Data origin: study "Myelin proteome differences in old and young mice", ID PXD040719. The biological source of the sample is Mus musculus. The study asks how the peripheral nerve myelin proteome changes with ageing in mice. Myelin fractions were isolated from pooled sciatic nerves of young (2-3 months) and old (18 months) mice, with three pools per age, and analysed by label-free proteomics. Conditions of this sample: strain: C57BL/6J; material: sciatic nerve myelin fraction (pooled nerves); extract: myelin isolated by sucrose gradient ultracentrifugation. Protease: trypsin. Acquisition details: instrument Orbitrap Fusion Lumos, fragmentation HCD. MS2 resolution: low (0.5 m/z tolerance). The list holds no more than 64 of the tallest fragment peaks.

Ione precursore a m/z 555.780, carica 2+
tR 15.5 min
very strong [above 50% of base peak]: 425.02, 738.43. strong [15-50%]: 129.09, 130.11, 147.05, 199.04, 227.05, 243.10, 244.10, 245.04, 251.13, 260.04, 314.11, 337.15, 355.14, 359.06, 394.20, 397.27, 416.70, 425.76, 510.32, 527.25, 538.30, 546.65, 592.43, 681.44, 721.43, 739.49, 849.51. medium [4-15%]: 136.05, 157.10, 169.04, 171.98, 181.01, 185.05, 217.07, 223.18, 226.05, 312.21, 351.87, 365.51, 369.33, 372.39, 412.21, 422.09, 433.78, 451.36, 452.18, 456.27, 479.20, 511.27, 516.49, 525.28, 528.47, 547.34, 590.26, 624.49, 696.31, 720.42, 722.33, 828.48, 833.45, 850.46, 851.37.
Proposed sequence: EDQGGNIHLK (confident, 99%)
Modified residues: none | Formula: C46H75N15O17 | Calculated mass: 1109.5465 Da | Matched intensity: 38% | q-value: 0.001 | Protein's organism: Mus musculus
Labelled peaks:
y1-H2O	129.09
y1	147.05
a2	217.07
b2-H2O	227.05
b2	245.04
y2	260.04
b3-H2O	355.14
y3	397.27
b4-H2O	412.21
y8++	433.78
y4	510.32
y5	624.49
y6	681.44
b7-H2O	696.31
y7	738.43
y7 13C	739.49
b8	851.37